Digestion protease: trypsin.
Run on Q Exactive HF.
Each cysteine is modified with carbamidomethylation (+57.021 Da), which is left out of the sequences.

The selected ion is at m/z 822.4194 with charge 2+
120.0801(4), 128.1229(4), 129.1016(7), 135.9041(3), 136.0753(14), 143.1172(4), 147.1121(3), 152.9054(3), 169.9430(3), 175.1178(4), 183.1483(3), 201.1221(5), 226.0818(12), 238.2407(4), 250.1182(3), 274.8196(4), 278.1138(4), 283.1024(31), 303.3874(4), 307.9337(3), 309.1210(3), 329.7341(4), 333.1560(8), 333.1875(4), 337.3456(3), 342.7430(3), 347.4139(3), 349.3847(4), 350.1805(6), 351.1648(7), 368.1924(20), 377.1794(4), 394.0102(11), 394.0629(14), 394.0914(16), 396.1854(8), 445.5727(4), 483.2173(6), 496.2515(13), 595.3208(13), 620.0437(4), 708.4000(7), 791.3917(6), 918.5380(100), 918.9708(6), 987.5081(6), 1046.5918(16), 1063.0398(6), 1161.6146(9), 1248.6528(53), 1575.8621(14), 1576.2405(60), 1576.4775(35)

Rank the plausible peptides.
(-17.03)-QNGISDQPIIVYASR
Estimated probability: 0.99

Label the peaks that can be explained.
136.0753 → imm(Y)
175.1178 → y1
201.1221 → int. IS
226.0818 → b2
283.1024 → b3
333.1875 → y3
368.1924 → a4
396.1854 → b4
483.2173 → b5
496.2515 → y4
595.3208 → y5
708.4000 → y6
918.5380 → y8
1046.5918 → y9
1161.6146 → y10
1248.6528 → y11

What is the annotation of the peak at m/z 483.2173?
The ion b5 gives the peak at m/z 483.2173; it corresponds to the first 5 residues (QNGIS), charge 1+.

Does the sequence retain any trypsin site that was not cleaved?
No, none.

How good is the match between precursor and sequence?
Theoretical m/z = 822.4230, thus error = -4.4 ppm.

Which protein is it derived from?
Integrin (A0A5K4F239), residues 594 to 608 (shared; other genes: 1).